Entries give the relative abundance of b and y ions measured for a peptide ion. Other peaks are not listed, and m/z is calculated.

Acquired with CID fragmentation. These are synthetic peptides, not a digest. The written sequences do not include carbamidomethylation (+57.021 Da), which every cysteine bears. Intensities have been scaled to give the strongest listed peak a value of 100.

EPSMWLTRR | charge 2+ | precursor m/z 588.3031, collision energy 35
175.119 1 y1
432.268 1 y3
475.255 4 y7^2
523.782 100 y8^2
1001.487 3 b8

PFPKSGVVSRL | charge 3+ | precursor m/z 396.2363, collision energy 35
245.128 14 b2
357.203 2 b7^2
375.235 7 y3
406.737 1 b8^2
423.264 4 y8^2
470.276 1 b4
471.790 100 y9^2
474.303 11 y4
528.303 1 b10^2
545.324 12 y10^2
573.372 1 y5
630.393 2 y6
717.425 7 y7

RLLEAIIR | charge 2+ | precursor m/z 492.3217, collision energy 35
383.277 67 b3
472.324 100 y4
512.319 100 b4
583.356 67 b5
601.367 17 y5
696.440 83 b6
714.451 50 y6
827.535 50 y7

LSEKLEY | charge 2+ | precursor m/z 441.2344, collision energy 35
182.081 87 y1
201.123 16 b2
229.634 2 b4^2
311.124 5 y2
330.166 2 b3
341.176 1 y5^2
350.697 14 b6^2
384.692 2 y6^2
424.208 21 y3
458.261 3 b4
552.303 7 y4
571.345 37 b5
681.345 38 y5
700.388 100 b6
768.377 27 y6

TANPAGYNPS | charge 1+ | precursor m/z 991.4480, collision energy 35
455.225 3 b5
512.246 4 b6
537.230 1 y5
675.310 51 b7
705.320 56 y7
789.353 100 b8
819.363 18 y8
886.405 29 b9

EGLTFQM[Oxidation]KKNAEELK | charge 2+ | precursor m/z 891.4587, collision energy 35
589.319 9 y5
676.330 9 b6
691.361 18 y11^2
697.343 9 b12^2
703.362 36 y6
741.885 100 y12^2
798.427 9 y13^2
823.365 9 b7
826.937 82 y14^2
831.457 45 y7
951.460 9 b8
959.552 18 y8
1079.555 18 b9
1106.587 18 y9
1234.646 9 y10
1381.714 9 y11

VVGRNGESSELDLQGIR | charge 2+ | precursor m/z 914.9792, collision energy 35
345.224 2 y3
412.267 5 b4
473.283 3 y4
508.244 1 b10^2
526.310 4 b5
559.296 2 y10^2
564.786 1 b11^2
583.331 3 b6
586.367 90 y5
623.817 1 y11^2
652.328 3 y12^2
701.394 7 y6
709.350 5 y13^2
712.374 15 b7
771.381 10 b15^2
787.400 4 y14^2
799.406 2 b8
814.478 9 y7
815.911 6 y15^2
886.438 6 b9
943.521 3 y8
1015.480 9 b10
1030.553 5 y9
1117.585 20 y10
1128.564 7 b11
1243.591 100 b12
1246.627 2 y11
1303.649 7 y12
1356.675 3 b13
1417.692 9 y13
1484.734 5 b14
1541.755 3 b15
1654.839 6 b16

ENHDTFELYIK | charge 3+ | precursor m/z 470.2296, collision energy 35
147.113 7 y1
212.134 1 y3^2
260.197 13 y2
268.676 15 y4^2
299.117 2 b5^2
333.197 12 y5^2
372.651 11 b6^2
406.731 14 y6^2
423.260 62 y3
437.172 14 b7^2
457.255 2 y7^2
493.714 12 b8^2
496.179 1 b4
536.344 100 y4
575.246 6 b9^2
597.226 6 b5
631.788 5 b10^2
665.387 96 y5
744.295 6 b6
812.455 6 y6
873.337 5 b7
913.503 1 y7

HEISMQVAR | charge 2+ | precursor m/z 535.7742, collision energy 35
175.119 4 y1
246.156 2 y2
267.109 37 b2
345.224 2 y3
346.181 3 y6^2
363.666 3 b6^2
380.193 11 b3
467.225 2 b4
473.283 5 y4
598.265 2 b5
604.324 5 y5
691.356 40 y6
726.324 3 b6
804.440 100 y7
825.392 3 b7
896.429 5 b8
933.482 36 y8

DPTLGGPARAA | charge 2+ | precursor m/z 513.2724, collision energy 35
213.087 2 b2
314.135 11 b3
317.193 4 y3
388.230 2 y4
407.233 6 y9^2
427.219 22 b4
433.230 10 b9^2
455.759 12 y10^2
468.749 14 b10^2
484.240 18 b5
485.283 22 y5
541.262 8 b6
542.305 24 y6
599.326 100 y7
709.352 3 b8
712.410 15 y8
813.458 4 y9
865.453 3 b9

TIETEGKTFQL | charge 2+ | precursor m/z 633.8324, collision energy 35
215.139 16 b2
260.160 11 y2
344.182 15 b3
347.200 3 y6^2
407.229 7 y3
445.229 9 b4
462.245 1 y8^2
504.256 5 b9^2
508.277 11 y4
526.767 16 y9^2
568.285 100 b10^2
574.272 24 b5
583.309 3 y10^2
693.393 44 y6
759.388 11 b7
822.436 13 y7
860.436 12 b8
923.483 29 y8
1007.504 31 b9
1052.526 48 y9
1135.563 6 b10

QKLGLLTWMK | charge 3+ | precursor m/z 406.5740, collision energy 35
129.084 13 b2^2
147.113 10 y1
257.161 6 b2
270.679 10 b5^2
278.153 6 y2
283.144 29 y4^2
327.221 26 b6^2
339.686 29 y5^2
370.245 10 b3
377.745 19 b7^2
424.739 6 y7^2
464.233 32 y3
470.784 3 b8^2
481.281 6 y8^2
536.305 13 b9^2
540.350 10 b5
545.328 16 y9^2
565.280 100 y4
678.364 23 y5

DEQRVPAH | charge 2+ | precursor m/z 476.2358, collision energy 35
156.077 51 y1
227.114 7 y2
245.077 3 b2
324.167 48 y3
354.201 46 y6^2
363.182 3 b6^2
373.135 2 b3
398.701 12 b7^2
418.722 67 y7^2
423.235 10 y4
529.237 10 b4
579.336 12 y5
628.305 72 b5
707.395 3 y6
725.358 6 b6
796.395 100 b7

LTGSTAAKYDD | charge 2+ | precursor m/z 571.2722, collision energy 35
215.139 33 b2
249.072 17 y2
272.160 2 b3
341.656 2 y6^2
359.193 12 b4
412.135 10 y3
447.240 6 b9^2
460.240 10 b5
464.206 8 y9^2
504.753 81 b10^2
514.730 31 y10^2
531.277 19 b6
540.230 54 y4
602.314 6 b7
611.267 52 y5
682.304 52 y6
730.409 27 b8
783.352 29 y7
870.384 10 y8
893.473 25 b9
927.405 100 y9
1008.500 12 b10
1028.453 10 y10